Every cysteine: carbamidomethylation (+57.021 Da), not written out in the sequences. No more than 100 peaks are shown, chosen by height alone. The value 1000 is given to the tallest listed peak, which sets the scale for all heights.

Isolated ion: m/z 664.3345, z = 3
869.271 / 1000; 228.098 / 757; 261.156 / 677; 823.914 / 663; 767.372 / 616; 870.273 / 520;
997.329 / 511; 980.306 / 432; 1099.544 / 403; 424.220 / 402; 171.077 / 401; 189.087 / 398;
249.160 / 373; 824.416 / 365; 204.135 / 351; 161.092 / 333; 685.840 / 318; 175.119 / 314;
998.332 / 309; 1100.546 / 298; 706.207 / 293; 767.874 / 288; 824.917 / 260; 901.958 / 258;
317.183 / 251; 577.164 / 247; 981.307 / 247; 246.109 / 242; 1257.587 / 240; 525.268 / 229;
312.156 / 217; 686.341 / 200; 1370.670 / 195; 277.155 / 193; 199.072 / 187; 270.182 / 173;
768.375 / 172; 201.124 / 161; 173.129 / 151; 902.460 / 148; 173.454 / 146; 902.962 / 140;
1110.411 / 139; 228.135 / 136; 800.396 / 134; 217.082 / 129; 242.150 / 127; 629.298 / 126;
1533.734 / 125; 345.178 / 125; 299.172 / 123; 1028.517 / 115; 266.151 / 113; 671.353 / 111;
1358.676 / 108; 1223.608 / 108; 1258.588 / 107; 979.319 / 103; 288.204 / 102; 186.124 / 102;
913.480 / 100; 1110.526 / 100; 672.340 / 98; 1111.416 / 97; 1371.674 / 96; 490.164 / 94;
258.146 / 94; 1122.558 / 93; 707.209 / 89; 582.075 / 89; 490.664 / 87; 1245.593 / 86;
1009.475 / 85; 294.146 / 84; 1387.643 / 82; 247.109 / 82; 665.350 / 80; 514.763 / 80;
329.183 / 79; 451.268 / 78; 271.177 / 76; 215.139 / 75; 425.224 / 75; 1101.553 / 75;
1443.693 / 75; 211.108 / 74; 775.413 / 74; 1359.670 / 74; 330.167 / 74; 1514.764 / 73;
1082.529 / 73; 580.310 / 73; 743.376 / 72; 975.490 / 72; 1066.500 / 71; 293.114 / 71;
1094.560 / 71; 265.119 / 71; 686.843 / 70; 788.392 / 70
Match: STGVLYLNDREAFTYGGK - secure
Mods: none
Molecular formula: C89H135N23O29
Theoretical neutral mass: 1989.9796 Da
Bond coverage: 13 of 17
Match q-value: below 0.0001
Protein: Outer membrane autotransporter barrel domain protein (HMPREF0397_1639, D5REK4)
Location: 3202-3219
Observed mass: 1989.982 Da
Order not shown by the fragments: S1-T2, N8-D9, R10-E11, G17-K18
What each peak is:
ion	m/z
y2	204.135
y3	261.156
y4	424.220
y5	525.268
y6	672.340
y7	743.376
y9	1028.517
y9(2+)	514.763
y11	1257.587
y11(2+)	629.298
y12	1370.670
y12(2+)	685.840
y13	1533.734
y13(2+)	767.372
y14(2+)	823.914
y16(2+)	901.958
b2	189.087
b3	246.109
b4	345.178
y2-18	186.124
b2-18	171.077
b3-18	228.098
a2	161.092
a4	317.183
int. LN	228.135
int. TY-18	247.109
int. LY-28	249.160
int. TGV	258.146
int. TY	265.119
int. GVL	270.182
int. LY	277.155
y4 iso1	425.224
y12(2+) iso1	686.341
y12(2+) iso2	686.843
y13(2+) iso1	767.874
y13(2+) iso2	768.375
y14(2+) iso1	824.416
y14(2+) iso2	824.917
y16(2+) iso1	902.460
y16(2+) iso2	902.962
y11 iso1	1258.588
y12 iso1	1371.674

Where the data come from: Sampled organism(s): Fusobacterium nucleatum subsp. nucleatum ATCC 23726. Enzymatic digestion was performed using trypsin. MS instrument: Orbitrap Fusion | fragmentation: HCD.